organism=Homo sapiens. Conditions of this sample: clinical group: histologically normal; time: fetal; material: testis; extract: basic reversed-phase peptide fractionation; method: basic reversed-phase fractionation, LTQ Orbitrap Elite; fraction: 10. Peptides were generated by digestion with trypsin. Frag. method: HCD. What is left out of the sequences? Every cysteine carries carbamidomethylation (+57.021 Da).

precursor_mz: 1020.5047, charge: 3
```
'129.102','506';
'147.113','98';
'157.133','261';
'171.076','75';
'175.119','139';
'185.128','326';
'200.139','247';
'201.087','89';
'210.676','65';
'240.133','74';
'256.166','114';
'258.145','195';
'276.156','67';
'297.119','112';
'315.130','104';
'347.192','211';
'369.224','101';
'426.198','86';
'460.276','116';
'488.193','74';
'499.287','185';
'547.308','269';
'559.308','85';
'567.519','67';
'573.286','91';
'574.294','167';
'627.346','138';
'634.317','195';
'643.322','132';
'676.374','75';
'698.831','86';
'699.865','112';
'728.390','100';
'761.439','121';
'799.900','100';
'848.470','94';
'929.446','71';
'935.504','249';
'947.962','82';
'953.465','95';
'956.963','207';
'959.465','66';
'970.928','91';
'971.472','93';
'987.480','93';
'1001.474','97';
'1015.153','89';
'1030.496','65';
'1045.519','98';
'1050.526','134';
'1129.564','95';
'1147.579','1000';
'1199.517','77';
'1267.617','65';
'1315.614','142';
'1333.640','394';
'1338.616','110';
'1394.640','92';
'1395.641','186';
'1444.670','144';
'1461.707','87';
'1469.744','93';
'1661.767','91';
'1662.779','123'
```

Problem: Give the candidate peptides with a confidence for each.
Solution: ALAKDQTNEGKELAEQGEPDSSTLSLAEK - almost certain

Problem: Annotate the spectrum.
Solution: 129.102: y1-H2O | 147.113: y1 | 157.133: a2 | 185.128: b2 | 200.139: internal AK | 201.087: internal AE | 256.166: b3 | 258.145: y2-H2O | 276.156: y2 | 297.119: internal EQG-H2O | 315.130: internal EQG | 347.192: y3 | 460.276: y4 | 499.287: b5 | 547.308: y5 | 574.294: y11++ | 627.346: b6 | 634.317: b12-H2O++ | 643.322: b12++ | 699.865: b13++ | 728.390: b7 | 761.439: y7 | 799.900: b15++ | 848.470: y8 | 935.504: y9 | 947.962: b18-H2O++ | 953.465: b9-H2O | 956.963: b18++ | 971.472: b9 | 1050.526: y10 | 1129.564: y11-H2O | 1147.579: y11 | 1267.617: b12-H2O | 1333.640: y13 | 1338.616: y25++ | 1444.670: y14-NH3 | 1461.707: y14 | 1469.744: b14 | 1661.767: y16 | 1662.779: y16 13C

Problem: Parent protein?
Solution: Supervillin (SVIL, O95425), residues 790 to 818.

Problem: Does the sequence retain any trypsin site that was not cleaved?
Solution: The number of missed sites is 2: after K4 and K11.

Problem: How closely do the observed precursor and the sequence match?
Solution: Expected m/z 1020.5054; deviation -0.6 ppm.